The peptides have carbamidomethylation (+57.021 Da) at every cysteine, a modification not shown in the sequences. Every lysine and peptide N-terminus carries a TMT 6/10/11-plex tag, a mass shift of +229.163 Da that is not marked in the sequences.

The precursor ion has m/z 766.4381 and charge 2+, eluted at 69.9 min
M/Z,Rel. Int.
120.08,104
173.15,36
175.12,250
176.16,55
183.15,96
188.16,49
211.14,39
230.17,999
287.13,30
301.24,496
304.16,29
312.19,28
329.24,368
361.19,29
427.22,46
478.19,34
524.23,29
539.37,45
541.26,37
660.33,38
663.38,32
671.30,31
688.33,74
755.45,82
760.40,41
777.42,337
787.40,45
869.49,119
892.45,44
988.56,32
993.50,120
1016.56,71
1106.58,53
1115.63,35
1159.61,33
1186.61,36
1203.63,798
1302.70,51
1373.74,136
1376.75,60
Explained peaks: 230.17 -> cleaved tag; 1203.63 -> y10; 301.24 -> a1; 329.24 -> b1; 777.42 -> y6; 175.12 -> y1; 993.50 -> y8; 869.49 -> b6; 120.08 -> imm. F; 183.15 -> int PI-CO; 755.45 -> b5; 688.33 -> int PITDNF; 1016.56 -> b7; 1106.58 -> y9; 427.22 -> int PITD; 539.37 -> b3; 892.45 -> y7; 760.40 -> y6-NH3; 211.14 -> int PI; 541.26 -> int PITDN; 1186.61 -> y10-NH3; 1115.63 -> b8; 478.19 -> int TDNF; 663.38 -> y5; 988.56 -> a7; 287.13 -> y2-NH3; 304.16 -> y2; 361.19 -> int NFV; 312.19 -> int PIT
Sequence: VPITDNFVIER
P(correct): 0.99
Modifications: only the fixed ones | Formula: C67[13C]4H115N16[15N]O20 | Calculated monoisotopic mass: 1530.8609 Da | Intensity explained: 89% | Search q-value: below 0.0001 | Taxon: Drosophila melanogaster | Precursor neutral mass: 1530.862 Da | Residues whose order the peaks leave open: none

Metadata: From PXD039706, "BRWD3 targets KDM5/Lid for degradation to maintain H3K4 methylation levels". Origin (species): Drosophila melanogaster. Recorded for this sample: material: embryos; time: 18-24 h after egg laying; extract: anti-HA immunoprecipitation; mixed conditions: BRWD3-HA IP and Oregon-R control IP, 3 replicates each. Proteolytic enzyme: trypsin. These are HCD spectra acquired on Orbitrap Fusion.